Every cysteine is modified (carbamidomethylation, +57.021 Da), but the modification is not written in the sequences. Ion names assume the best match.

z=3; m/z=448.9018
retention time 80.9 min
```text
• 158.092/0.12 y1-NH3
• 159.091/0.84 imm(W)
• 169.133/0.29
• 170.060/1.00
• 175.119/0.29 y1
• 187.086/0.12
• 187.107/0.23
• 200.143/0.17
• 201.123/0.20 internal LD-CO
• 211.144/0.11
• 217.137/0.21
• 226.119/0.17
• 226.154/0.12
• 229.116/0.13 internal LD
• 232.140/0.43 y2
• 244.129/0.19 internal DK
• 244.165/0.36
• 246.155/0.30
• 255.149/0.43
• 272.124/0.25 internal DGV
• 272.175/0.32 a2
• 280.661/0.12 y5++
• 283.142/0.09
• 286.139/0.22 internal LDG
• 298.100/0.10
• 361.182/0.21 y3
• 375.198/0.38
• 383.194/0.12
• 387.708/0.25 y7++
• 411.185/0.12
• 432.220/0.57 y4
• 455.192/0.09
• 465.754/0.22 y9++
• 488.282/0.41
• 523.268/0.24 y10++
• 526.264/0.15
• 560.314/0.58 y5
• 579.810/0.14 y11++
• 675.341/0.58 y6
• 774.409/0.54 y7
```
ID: WLDGVVDKAEGR, 0.99
Modifications: none; Formula: C59H93N17O19; Monoisotopic mass: 1343.6834 Da; Share of listed intensity explained: 56%; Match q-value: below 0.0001

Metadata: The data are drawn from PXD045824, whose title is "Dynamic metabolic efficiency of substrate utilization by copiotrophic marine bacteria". Species in the dataset: Alteromonas macleodii and Ruegeria pomeroyi DSS-3. Recorded for this sample: strain: DSS-3; material: cells; medium: acetate. The sample was digested using trypsin. Instrument | Orbitrap Fusion.